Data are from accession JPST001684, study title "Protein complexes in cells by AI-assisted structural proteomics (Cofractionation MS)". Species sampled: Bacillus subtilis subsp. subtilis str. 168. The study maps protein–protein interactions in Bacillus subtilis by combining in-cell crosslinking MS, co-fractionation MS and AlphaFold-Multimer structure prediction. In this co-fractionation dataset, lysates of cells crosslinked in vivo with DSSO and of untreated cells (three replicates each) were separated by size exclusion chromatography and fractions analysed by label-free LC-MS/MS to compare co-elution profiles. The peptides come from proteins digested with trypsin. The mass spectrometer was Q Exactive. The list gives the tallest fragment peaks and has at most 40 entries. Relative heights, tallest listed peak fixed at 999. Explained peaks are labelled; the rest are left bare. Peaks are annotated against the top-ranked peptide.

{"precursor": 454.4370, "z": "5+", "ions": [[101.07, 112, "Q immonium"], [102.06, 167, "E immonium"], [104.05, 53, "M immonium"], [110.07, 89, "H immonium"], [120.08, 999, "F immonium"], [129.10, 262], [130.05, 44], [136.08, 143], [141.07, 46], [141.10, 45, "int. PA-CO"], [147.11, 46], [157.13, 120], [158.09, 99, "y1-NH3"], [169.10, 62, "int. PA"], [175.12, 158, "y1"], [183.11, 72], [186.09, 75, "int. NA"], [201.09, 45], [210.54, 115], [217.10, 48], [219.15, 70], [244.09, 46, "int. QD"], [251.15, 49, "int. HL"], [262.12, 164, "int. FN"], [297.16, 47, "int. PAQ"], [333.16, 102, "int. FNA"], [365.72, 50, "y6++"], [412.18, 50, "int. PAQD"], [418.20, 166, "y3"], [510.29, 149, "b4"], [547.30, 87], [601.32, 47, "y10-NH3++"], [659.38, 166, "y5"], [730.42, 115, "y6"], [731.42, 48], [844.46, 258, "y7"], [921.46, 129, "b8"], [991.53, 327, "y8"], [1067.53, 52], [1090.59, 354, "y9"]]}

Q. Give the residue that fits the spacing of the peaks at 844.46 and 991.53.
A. Gap of 147.07 observed, consistent with residue mass 147.07 for phenylalanine (F).

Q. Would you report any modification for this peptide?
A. Negative.

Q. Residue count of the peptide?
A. A total of 19 residues.

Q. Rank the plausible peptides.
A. MKHLPAQDEQVFNAIKNER (confidence 99%)

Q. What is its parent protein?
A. Serine hydroxymethyltransferase (glyA, P39148), residues 1 to 19.

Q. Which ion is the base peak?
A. The ion F immonium accounts for m/z 120.08: the immonium ion of phenylalanine.

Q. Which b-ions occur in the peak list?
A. b4 and b8.